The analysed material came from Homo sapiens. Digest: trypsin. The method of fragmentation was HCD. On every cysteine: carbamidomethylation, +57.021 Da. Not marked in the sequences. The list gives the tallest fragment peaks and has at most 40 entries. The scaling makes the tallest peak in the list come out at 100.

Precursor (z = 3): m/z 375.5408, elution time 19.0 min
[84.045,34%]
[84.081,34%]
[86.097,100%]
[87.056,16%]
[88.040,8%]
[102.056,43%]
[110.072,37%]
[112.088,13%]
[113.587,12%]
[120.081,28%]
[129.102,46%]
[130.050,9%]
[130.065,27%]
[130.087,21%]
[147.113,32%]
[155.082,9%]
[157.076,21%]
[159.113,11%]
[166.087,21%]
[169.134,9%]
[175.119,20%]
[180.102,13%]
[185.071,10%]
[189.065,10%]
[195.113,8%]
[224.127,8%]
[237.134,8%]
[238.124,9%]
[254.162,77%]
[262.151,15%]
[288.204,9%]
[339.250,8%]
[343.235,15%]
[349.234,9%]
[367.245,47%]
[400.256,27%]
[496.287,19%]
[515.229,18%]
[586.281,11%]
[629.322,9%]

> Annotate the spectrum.
y1 +K 147.113, y3 +PV 343.235, y4 +G 400.256, y6 +ND 629.322, b2 +RP 254.162, b3 +L 367.245, b4 +E 496.287, y1-18 129.102, y1-17 130.087, b2-17 237.134, b3-18 349.234, b3-18(2+) 175.119, a3 339.250, internal-GP 155.082, imm(E-18) 84.045, imm(K-17) 84.081, imm(L/I) 86.097, imm(N) 87.056, imm(D) 88.040, imm(E) 102.056, imm(R-17) 112.088

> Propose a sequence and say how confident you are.
RPLENDGPVK (0.99)

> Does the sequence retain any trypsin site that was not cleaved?
No site was missed.

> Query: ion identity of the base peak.
Peak at m/z 86.097, assigned imm(L/I): the immonium ion of leucine or isoleucine.

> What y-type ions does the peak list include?
y1, y3, y4 and y6.

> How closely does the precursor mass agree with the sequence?
Calculation gives m/z 375.5401, hence an error of +1.8 ppm.